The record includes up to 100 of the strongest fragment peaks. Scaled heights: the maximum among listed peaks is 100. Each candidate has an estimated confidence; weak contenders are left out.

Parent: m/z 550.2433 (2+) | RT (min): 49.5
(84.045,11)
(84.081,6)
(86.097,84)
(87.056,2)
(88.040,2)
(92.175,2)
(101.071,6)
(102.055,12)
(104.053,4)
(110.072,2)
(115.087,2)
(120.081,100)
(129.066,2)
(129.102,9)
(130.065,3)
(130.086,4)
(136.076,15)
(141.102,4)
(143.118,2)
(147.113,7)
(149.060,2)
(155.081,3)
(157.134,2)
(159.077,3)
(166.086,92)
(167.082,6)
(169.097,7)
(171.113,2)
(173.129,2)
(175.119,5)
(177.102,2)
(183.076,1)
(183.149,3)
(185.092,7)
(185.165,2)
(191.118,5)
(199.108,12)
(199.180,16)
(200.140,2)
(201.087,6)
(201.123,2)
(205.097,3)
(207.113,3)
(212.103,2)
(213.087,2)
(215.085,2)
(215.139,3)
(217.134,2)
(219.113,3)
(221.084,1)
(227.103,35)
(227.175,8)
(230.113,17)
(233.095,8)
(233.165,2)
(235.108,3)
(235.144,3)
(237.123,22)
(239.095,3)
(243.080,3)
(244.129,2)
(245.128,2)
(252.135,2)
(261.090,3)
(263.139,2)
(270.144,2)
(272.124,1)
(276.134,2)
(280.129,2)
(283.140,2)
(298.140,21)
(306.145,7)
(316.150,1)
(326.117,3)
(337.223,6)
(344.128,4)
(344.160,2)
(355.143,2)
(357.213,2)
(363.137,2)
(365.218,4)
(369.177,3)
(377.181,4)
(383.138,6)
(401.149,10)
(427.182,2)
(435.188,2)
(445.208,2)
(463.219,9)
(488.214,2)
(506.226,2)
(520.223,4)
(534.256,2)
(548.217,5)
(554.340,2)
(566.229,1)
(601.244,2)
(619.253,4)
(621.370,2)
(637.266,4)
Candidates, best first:
1. EMTGFAPEAF, probability 99%
Modifications: none; Molecular formula: C50H70N10O16S; Calculated mass: 1098.4692 Da; Bond coverage: 5 of 9; Taxon: Aliivibrio salmonicida; Order not shown by the fragments: E1-M2, T3-F5, P7-E8
Marked peaks: 84.05 [immonium E-H2O], 102.06 [a(1)], 104.05 [immonium M], 120.08 [immonium F], 166.09 [y(1)], 219.11 [y(2)-H2O], 233.10 [a(2)], 237.12 [y(2)], 243.08 [b(2)-H2O], 261.09 [b(2)], 276.13 [internal-GFA], 280.13 [internal-APE-H2O], 298.14 [internal-APE], 306.15 [internal-TGF], 344.13 [b(3)-H2O], 369.18 [internal-APEA], 377.18 [internal-TGFA], 401.15 [b(4)-H2O], 445.21 [y(4)-H2O], 463.22 [y(4)], 534.26 [y(5)], 548.22 [b(5)-H2O], 566.23 [b(5)], 619.25 [b(6)-H2O], 637.27 [b(6)]

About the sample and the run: The sample was sourced from Aliivibrio salmonicida LFI1238. Sample details: strain: LFI1238; medium: minimal medium with 1% beta-chitin as sole carbon source; time: mid-exponential phase. For digestion, trypsin was used. MS/MS on Q Exactive, fragmentation by HCD.